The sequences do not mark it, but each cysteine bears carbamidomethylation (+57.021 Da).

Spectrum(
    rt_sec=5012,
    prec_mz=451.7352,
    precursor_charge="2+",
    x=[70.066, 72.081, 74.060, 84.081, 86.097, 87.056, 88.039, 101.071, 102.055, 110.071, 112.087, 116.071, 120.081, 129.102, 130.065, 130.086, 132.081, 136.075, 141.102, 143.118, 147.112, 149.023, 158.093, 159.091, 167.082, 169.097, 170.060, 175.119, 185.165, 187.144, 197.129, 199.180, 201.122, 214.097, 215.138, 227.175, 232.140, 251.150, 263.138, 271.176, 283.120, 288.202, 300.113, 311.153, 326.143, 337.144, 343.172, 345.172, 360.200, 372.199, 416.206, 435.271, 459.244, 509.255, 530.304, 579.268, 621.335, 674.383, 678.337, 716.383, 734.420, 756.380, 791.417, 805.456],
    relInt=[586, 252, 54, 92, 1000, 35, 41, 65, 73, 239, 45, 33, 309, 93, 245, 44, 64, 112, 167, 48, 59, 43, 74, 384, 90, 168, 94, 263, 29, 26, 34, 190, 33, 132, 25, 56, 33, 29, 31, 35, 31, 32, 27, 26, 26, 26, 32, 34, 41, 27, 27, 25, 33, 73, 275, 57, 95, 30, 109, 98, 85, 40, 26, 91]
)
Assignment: WWGIQGR (0.99)
PTMs: none
Chemical formula: C43H59N13O9
Precursor error: -0.0 ppm
Share of listed intensity explained: 35%
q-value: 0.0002
Source protein: Phosphatidylinositol transfer protein (A0A3Q0KMP2)
Neutral mass: 901.456 Da
Order not fixed by the main ion series: G3-I4
Assignments: 86.097 (L/I immonium); 101.071 (Q immonium); 112.087 (R-NH3 immonium); 158.093 (y1-NH3); 159.091 (W immonium); 175.119 (y1); 232.140 (y2); 343.172 (y3-NH3); 345.172 (a2); 360.200 (y3); 530.304 (y5); 716.383 (y6)

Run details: Sampled organism(s): Schistosoma mansoni. Recorded for this sample: material: male posterior third (back end); time: adult, 45 days after mouse infection; sex: male. Digested with trypsin.